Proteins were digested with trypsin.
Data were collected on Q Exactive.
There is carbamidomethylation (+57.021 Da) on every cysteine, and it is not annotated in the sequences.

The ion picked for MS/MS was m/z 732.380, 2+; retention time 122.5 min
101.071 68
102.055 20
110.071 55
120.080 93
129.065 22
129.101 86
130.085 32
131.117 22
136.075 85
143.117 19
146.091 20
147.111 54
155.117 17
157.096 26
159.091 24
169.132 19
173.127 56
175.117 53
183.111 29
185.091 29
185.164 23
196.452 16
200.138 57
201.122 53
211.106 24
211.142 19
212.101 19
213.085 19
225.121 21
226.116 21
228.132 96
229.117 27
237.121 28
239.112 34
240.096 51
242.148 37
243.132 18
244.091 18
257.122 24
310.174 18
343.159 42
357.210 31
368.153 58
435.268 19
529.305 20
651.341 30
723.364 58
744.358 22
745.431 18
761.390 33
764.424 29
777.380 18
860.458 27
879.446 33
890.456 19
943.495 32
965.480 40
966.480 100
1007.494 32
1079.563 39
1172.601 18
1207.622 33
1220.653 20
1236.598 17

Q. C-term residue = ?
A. It is arginine (R).

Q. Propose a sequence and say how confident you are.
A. {"QQQLSDLSEFLR": 0.99}

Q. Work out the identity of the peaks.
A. 175.117 (y1); 435.268 (y3); 651.341 (y5); 764.424 (y6); 879.446 (y7); 966.480 (y8); 1079.563 (y9); 1207.622 (y10); 257.122 (b2); 239.112 (b2-H2O); 240.096 (b2-NH3); 368.153 (b3-NH3); 101.071 (a1); 723.364 (prec-H2O++); 102.055 (Imm-E); 120.080 (Imm-F)

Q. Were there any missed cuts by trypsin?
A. Count: 0.

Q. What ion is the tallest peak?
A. You are looking at y8 at m/z 966.480, which corresponds to the last 8 residues (SDLSEFLR), charge 1+.

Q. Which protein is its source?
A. Rho GTPase activating protein 4 (ARHGAP4, A0A671UBH8), residues 44 to 55.

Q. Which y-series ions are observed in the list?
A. y1, y3, y5, y6, y7, y8, y9 and y10.